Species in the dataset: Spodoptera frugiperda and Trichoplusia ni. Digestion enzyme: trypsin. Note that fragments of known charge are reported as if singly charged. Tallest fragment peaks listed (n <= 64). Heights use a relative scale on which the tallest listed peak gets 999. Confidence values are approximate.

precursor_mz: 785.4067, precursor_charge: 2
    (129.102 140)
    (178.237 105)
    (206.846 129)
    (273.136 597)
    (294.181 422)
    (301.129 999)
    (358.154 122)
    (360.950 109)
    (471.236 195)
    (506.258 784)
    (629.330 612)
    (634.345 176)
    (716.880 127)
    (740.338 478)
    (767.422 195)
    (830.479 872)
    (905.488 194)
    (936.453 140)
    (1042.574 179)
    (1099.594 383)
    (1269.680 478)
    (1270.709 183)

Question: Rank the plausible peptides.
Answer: HYGIGPDPVKPDFK
How sure: 0.99
Not ruled out: nothing close

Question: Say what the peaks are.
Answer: 129.102 (y1-H2O), 273.136 (a2), 294.181 (y2), 301.129 (b2), 358.154 (b3), 471.236 (b4), 506.258 (y4), 634.345 (y5), 716.880 (y13 2+), 740.338 (b7), 830.479 (y7), 936.453 (b9), 1042.574 (y9), 1099.594 (y10), 1269.680 (y12)

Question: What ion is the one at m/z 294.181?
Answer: Peak m/z 294.181 -> y2: the last 2 residues (FK), charge 1+.